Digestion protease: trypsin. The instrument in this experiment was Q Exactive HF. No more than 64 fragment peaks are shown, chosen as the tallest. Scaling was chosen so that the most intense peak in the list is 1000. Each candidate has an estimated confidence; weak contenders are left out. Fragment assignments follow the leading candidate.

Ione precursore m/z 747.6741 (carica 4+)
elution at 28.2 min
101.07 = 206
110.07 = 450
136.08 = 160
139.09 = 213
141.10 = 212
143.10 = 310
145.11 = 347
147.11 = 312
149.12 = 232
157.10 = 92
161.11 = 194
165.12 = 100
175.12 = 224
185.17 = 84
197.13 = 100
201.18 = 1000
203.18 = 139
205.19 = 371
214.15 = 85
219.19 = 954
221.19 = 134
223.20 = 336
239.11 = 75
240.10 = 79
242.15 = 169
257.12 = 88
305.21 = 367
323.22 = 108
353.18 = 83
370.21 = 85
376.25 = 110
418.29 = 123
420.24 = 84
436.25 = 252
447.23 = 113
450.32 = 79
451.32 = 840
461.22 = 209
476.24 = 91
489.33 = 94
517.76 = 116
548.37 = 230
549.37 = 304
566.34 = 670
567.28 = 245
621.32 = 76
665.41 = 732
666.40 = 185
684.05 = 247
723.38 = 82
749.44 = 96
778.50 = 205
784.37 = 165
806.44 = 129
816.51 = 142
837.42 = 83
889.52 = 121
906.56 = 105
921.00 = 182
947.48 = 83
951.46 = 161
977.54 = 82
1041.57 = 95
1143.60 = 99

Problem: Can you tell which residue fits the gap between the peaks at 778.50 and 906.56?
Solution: Gap: 128.06 | Match: glutamine (Q) | Residue mass: 128.06

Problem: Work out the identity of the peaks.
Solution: 101.07 (immonium Q); 305.21 (tag ion); 370.21 (internal QLQ); 436.25 (b1); 451.32 (y1); 566.34 (y2); 665.41 (y3); 723.38 (b4); 778.50 (y4); 806.44 (b9^2); 837.42 (b5); 889.52 (y5-17); 906.56 (y5); 921.00 (b11^2); 951.46 (b6); 977.54 (b12^2); 1041.57 (b13^2)

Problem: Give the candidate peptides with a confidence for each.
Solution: (itraq8)-MMVGNNLK(itraq8)DTQLQQIVDK(itraq8)
Probability: 0.99
Competing matches: none found

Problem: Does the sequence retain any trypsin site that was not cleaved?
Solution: 1 skipped, after K8.

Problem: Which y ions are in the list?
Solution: y1, y2, y3, y4 and y5.

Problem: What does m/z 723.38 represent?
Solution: Identity of m/z 723.38: b4 - the first 4 residues (MMVG), charge 1+.

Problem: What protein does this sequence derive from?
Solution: Protein phosphatase 3, regulatory subunit B, alpha a (PPP3R1, A0A3Q1EJ90), residues 118 to 135.